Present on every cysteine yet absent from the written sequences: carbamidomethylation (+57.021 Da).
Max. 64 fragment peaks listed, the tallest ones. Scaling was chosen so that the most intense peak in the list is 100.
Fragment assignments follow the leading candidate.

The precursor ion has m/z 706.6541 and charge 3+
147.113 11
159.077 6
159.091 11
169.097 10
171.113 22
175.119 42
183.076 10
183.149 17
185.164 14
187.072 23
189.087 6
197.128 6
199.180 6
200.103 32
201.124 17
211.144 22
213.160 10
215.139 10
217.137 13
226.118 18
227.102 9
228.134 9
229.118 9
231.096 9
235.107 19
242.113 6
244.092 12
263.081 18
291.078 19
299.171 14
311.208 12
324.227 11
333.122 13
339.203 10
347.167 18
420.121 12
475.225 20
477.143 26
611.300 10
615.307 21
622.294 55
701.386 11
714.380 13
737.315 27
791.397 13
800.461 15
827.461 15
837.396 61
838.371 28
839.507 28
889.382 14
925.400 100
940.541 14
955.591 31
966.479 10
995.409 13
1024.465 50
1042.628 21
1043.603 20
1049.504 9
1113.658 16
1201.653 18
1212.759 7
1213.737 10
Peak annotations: y1+ +R (175.12) | y3+ +GD (347.17) | y4+ +Q (475.23) | y5+ +F (622.29) | y6+ +D (737.32) | y7+ +T (838.37) | y8+ +S (925.40) | y9+ +V (1024.47) | b2+ +GI (171.11) | b9+ (995.41)
Plausible peptides: {"GIMGYTEDQVVSTDFQGDR": 0.99}
Calculated monoisotopic mass: 2116.9371 Da
Mass error: +1.6 ppm
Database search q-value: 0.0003
Measured neutral mass: 2116.940 Da
Residues whose order the peaks leave open: G1-I2, M3-Q9, G17-D18

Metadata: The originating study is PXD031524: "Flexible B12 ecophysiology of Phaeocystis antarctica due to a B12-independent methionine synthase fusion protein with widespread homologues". Sample origin: Phaeocystis antarctica. Digestion: trypsin. Which instrument? Q Exactive.